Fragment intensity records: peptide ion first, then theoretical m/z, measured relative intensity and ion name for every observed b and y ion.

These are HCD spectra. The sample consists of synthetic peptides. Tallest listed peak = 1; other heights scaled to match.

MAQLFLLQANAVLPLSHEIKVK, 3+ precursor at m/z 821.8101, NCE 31
<pre>
(147.113, 0.378) "y1"
(203.085, 0.223) "b2"
(331.143, 1.000) "b3"
(444.228, 0.225) "b4"
(525.819, 0.232) "y9++"
(582.361, 0.130) "y10++"
(591.296, 0.258) "b5"
(704.380, 0.160) "b6"
(724.435, 0.152) "y13++"
(759.954, 0.230) "y14++"
(823.983, 0.401) "y15++"
(840.494, 0.098) "y7"
(880.525, 0.580) "y16++"
(937.067, 0.423) "y17++"
(1010.601, 0.564) "y18++"
(1050.631, 0.933) "y9"
(1067.143, 0.228) "y19++"
(1163.715, 0.423) "y10"
(1262.783, 0.150) "y11"
(1447.863, 0.139) "y13"
(1518.900, 0.148) "y14"
</pre>

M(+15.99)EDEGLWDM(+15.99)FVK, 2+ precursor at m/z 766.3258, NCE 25
<pre>
(147.113, 0.278) "y1"
(246.181, 0.111) "y2"
(277.085, 0.585) "b2"
(392.112, 0.448) "b3"
(393.250, 0.130) "y3"
(477.741, 0.008) "y7++"
(521.155, 0.378) "b4"
(540.285, 0.198) "y4"
(578.176, 0.148) "b5"
(655.312, 0.579) "y5"
(691.260, 0.249) "b6"
(692.808, 0.007) "y11++"
(841.391, 1.000) "y6"
(877.340, 0.099) "b7"
(954.475, 0.219) "y7"
(992.367, 0.067) "b8"
(1011.497, 0.746) "y8"
(1139.402, 0.049) "b9"
(1140.539, 0.345) "y9"
(1255.566, 0.583) "y10"
(1286.470, 0.043) "b10"
(1384.609, 0.087) "y11"
(1385.539, 0.070) "b11"
</pre>

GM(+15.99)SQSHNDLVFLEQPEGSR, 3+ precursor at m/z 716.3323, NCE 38
<pre>
(175.119, 0.785) "y1"
(319.172, 0.236) "y3"
(448.215, 0.213) "y4"
(545.268, 1.000) "y5"
(673.326, 0.352) "y6"
(802.369, 0.426) "y7"
(873.316, 0.153) "b8"
(915.453, 0.292) "y8"
(986.400, 0.177) "b9"
(1045.484, 0.121) "y18++"
(1062.521, 0.283) "y9"
(1085.468, 0.166) "b10"
</pre>

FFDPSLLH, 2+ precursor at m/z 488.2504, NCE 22
<pre>
(156.077, 0.064) "y1"
(269.161, 0.042) "y2"
(283.668, 0.027) "y5++"
(295.144, 0.401) "b2"
(341.182, 0.034) "y6++"
(382.245, 0.010) "y3"
(410.171, 0.363) "b3"
(414.716, 0.020) "y7++"
(469.277, 0.032) "y4"
(507.224, 0.004) "b4"
(566.330, 0.726) "y5"
(594.256, 0.002) "b5"
(681.357, 1.000) "y6"
(707.340, 0.007) "b6"
(820.424, 0.016) "b7"
(828.425, 0.161) "y7"
</pre>

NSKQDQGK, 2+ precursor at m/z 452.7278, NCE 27
<pre>
(147.113, 0.288) "y1"
(202.082, 0.183) "b2"
(204.134, 0.262) "y2"
(330.177, 0.044) "b3"
(332.193, 0.471) "y3"
(352.190, 0.367) "y6++"
(395.706, 1.000) "y7++"
(447.220, 0.225) "y4"
(458.236, 0.071) "b4"
(573.263, 0.410) "b5"
(575.278, 0.611) "y5"
(701.321, 0.067) "b6"
(703.373, 0.521) "y6"
(758.343, 0.043) "b7"
(790.405, 0.313) "y7"
</pre>

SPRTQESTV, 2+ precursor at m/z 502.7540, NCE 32
<pre>
(118.086, 0.241) "y1"
(219.134, 0.582) "y2"
(285.653, 0.072) "b5++"
(341.193, 0.043) "b3"
(350.175, 0.176) "b6++"
(393.691, 0.054) "b7++"
(435.209, 0.116) "y4"
(442.241, 0.060) "b4"
(570.299, 0.415) "b5"
(699.342, 1.000) "b6"
(786.374, 0.681) "b7"
(887.422, 0.298) "b8"
</pre>

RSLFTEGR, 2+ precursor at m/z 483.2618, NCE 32
<pre>
(175.119, 0.273) "y1"
(232.140, 1.000) "y2"
(244.140, 0.035) "b2"
(252.650, 0.004) "b4++"
(303.174, 0.009) "b5++"
(305.153, 0.005) "y5++"
(357.224, 0.073) "b3"
(361.183, 0.033) "y3"
(396.206, 0.008) "b7++"
(462.231, 0.108) "y4"
(504.293, 0.159) "b4"
(605.341, 0.130) "b5"
(609.299, 0.134) "y5"
(722.383, 0.160) "y6"
(734.383, 0.460) "b6"
(791.405, 0.153) "b7"
(809.415, 0.403) "y7"
</pre>

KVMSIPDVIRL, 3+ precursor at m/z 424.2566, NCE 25
<pre>
(132.102, 0.021) "y1"
(228.171, 0.004) "b2"
(250.681, 0.012) "y4++"
(280.167, 0.003) "b5++"
(288.203, 0.022) "y2"
(328.694, 0.003) "b6++"
(356.721, 1.000) "y6++"
(359.211, 0.015) "b3"
(401.287, 0.113) "y3"
(446.243, 0.140) "b4"
(500.355, 0.122) "y4"
(559.327, 0.282) "b5"
(570.334, 0.006) "b10++"
(615.382, 0.185) "y5"
(712.435, 0.227) "y6"
(771.407, 0.050) "b7"
(870.475, 0.003) "b8"
</pre>

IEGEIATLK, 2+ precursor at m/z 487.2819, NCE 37
<pre>
(147.113, 0.473) "y1"
(243.134, 0.593) "b2"
(260.197, 0.472) "y2"
(300.155, 0.647) "b3"
(361.245, 0.829) "y3"
(429.198, 0.121) "b4"
(432.282, 0.731) "y4"
(545.366, 0.390) "y5"
(674.408, 0.058) "y6"
(731.430, 1.000) "y7"
(860.472, 0.585) "y8"
</pre>

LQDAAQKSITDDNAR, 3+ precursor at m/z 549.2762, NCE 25
<pre>
(175.119, 0.004) "y1"
(242.150, 0.208) "b2"
(246.156, 0.003) "y2"
(295.630, 0.002) "y5++"
(346.154, 0.028) "y6++"
(357.177, 0.043) "b3"
(360.199, 0.022) "y3"
(378.206, 0.003) "b7++"
(402.696, 0.003) "y7++"
(421.722, 0.022) "b8++"
(428.214, 0.013) "b4"
(446.212, 0.002) "y8++"
(475.226, 0.036) "y4"
(478.264, 0.009) "b9++"
(499.251, 0.008) "b5"
(510.259, 0.030) "y9++"
(528.788, 0.007) "b10++"
(574.289, 0.026) "y10++"
(586.301, 0.003) "b11++"
(590.253, 0.055) "y5"
(609.807, 0.084) "y11++"
(627.310, 0.010) "b6"
(645.326, 0.136) "y12++"
(691.301, 0.177) "y6"
(702.839, 1.000) "y13++"
(736.355, 0.001) "b14++"
(755.405, 0.004) "b7"
(766.869, 0.128) "y14++"
(804.385, 0.027) "y7"
(842.437, 0.022) "b8"
(891.417, 0.059) "y8"
(955.521, 0.007) "b9"
(1019.512, 0.016) "y9"
(1056.568, 0.001) "b10"
(1147.570, 0.002) "y10"
(1218.607, 0.001) "y11"
</pre>

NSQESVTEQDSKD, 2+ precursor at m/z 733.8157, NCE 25
<pre>
(134.045, 0.010) "y1"
(202.082, 0.233) "b2"
(262.140, 0.128) "y2"
(330.141, 0.286) "b3"
(349.172, 0.239) "y3"
(459.183, 0.369) "b4"
(464.199, 0.312) "y4"
(504.728, 0.017) "y9++"
(546.215, 0.105) "b5"
(592.257, 0.292) "y5"
(633.278, 0.345) "y11++"
(645.284, 0.120) "b6"
(667.297, 0.028) "b12++"
(676.794, 0.176) "y12++"
(721.300, 0.307) "y6"
(746.332, 0.079) "b7"
(822.348, 1.000) "y7"
(875.374, 0.074) "b8"
(921.416, 0.299) "y8"
(1003.433, 0.044) "b9"
(1008.448, 0.895) "y9"
(1118.460, 0.065) "b10"
(1137.491, 0.681) "y10"
(1205.492, 0.052) "b11"
(1265.549, 0.177) "y11"
</pre>

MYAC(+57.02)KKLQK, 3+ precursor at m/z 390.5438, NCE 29
<pre>
(147.113, 0.193) "y1"
(275.171, 0.060) "y2"
(295.111, 0.040) "b2"
(388.255, 0.110) "y3"
(402.742, 0.284) "y6++"
(438.260, 0.761) "y7++"
(516.350, 0.155) "y4"
(519.792, 1.000) "y8++"
(644.445, 0.159) "y5"
(804.476, 0.209) "y6"
(875.513, 0.084) "y7"
</pre>